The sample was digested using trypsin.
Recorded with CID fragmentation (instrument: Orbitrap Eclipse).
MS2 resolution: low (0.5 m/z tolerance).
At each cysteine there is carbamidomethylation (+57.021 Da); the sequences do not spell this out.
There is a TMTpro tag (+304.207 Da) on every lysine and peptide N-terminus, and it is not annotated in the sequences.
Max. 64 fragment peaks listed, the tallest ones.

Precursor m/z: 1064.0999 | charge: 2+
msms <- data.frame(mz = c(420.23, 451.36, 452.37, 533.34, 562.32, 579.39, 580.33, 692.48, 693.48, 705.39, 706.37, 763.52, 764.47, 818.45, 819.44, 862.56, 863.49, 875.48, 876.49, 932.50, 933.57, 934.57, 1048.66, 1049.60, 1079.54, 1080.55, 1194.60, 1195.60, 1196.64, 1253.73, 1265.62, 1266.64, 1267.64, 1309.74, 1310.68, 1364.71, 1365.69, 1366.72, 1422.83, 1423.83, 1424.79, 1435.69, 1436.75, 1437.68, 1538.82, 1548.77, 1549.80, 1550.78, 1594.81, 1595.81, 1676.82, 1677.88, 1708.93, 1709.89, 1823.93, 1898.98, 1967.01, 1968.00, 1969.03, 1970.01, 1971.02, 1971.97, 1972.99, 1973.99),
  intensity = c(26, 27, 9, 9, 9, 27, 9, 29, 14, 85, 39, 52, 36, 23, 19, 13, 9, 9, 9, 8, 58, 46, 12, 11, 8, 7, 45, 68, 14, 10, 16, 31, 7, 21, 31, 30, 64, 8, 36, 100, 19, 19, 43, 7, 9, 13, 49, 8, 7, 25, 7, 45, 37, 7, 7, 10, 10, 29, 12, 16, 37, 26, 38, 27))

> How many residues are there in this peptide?
Length: 15 residues.

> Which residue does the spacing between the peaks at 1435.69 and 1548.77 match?
Difference 113.08, in line with leucine or isoleucine (L/I) (residue mass 113.08).

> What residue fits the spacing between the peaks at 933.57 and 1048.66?
Gap 115.09: aspartate (D), residue mass 115.03.

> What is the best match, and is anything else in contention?
DIGDLGGFDAVALQK (prob. 0.99)

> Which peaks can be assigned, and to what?
705.39 -> b4 | 1195.60 -> y8 | 933.57 -> y6 | 763.52 -> y4 | 1194.60 -> b9 | 706.37 -> b4 13C | 1422.83 -> y11 | 1364.71 -> b11 | 692.48 -> y3 | 579.39 -> y2 | 451.36 -> y1 | 420.23 -> b1 | 818.45 -> b5 | 1309.74 -> y10 | 1435.69 -> b12 | 1265.62 -> b10 | 1196.64 -> y8 13C | 693.48 -> y3 13C | 1548.77 -> b13 | 862.56 -> y5 | 1048.66 -> y7 | 562.32 -> a3 or y2-NH3 | 533.34 -> b2 | 875.48 -> b6 | 580.33 -> y2 13C | 863.49 -> y5 13C | 452.37 -> y1 13C | 1079.54 -> b8 | 932.50 -> b7 | 1676.82 -> b14 | 1594.81 -> y13 | 1080.55 -> b8 13C